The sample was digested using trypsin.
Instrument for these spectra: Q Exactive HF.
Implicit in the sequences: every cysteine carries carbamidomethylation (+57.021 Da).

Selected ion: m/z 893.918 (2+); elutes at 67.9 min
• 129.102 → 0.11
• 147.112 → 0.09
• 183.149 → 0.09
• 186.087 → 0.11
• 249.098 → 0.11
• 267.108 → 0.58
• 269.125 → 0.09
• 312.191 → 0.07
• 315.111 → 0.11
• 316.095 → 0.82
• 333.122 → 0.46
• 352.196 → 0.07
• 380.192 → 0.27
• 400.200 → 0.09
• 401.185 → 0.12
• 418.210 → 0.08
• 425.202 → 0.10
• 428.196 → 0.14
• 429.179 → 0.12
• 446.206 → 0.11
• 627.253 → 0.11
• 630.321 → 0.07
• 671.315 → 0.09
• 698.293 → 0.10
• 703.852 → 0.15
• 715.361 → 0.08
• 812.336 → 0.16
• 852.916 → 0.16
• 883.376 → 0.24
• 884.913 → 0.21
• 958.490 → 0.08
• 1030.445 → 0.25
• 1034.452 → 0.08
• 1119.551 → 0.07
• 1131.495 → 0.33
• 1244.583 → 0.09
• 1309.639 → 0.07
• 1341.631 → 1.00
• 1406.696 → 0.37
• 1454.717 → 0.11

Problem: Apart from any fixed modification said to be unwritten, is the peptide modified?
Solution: Yes. To report: oxidation on M3.

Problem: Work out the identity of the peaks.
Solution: y1 = 147.112, y3 = 425.202, y5 = 627.253, y6 = 698.293, y7 = 812.336, y8 = 883.376, y9 = 1030.445, y10 = 1131.495, y11 = 1244.583, y12 = 1341.631, y12++ = 671.315, y13 = 1454.717, b2 = 186.087, b3 = 333.122, b4 = 446.206, y1-H2O = 129.102, b3-CH4SO = 269.125, b3-H2O = 315.111, b3-NH3 = 316.095, b4-H2O = 428.196, b4-NH3 = 429.179, a4 = 418.210, precursor-H2O++ = 884.913, internal PLT = 312.191

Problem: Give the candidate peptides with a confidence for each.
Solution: QGM(+15.99)LPLTFANASDYDK (confident, 99%)

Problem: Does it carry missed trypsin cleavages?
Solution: None present.